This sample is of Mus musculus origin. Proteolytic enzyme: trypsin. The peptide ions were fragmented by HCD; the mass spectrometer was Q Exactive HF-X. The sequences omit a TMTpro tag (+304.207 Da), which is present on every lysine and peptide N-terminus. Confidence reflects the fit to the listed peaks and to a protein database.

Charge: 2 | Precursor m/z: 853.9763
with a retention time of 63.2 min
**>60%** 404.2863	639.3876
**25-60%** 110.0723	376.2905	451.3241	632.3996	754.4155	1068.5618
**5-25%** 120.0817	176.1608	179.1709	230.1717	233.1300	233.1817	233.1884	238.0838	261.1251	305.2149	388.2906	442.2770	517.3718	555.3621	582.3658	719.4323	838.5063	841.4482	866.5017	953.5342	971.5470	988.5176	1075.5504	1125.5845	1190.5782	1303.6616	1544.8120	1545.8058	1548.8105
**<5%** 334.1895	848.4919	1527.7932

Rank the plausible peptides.
- VLDSFSN[Deamidated]GMK (prob. 99%)

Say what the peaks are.
y3 (639.3876), b1 (404.2863), b3 (632.3996), b7 (1068.5618), y1 (451.3241), a1 (376.2905), y4 (754.4155), whole tag (305.2149), y5 (841.4482), b4 (719.4323), b2 (517.3718), y7 (1075.5504), b6 (953.5342), b5 (866.5017), a5 (838.5063), y2 (582.3658), immonium F (120.0817), y9 (1303.6616), y6 (988.5176), y8 (1190.5782), b8 (1125.5845), b5-H2O (848.4919)

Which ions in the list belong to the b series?
b1, b2, b3, b4, b5, b6, b7 and b8.

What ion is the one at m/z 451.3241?
The peak at m/z 451.3241 is y1: the last residue (K), charge 1+.

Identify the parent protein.
Hemoglobin subunit beta (HBB, P02070, Bos taurus), residues 66 to 75.

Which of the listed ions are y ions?
y1, y2, y3, y4, y5, y6, y7, y8 and y9.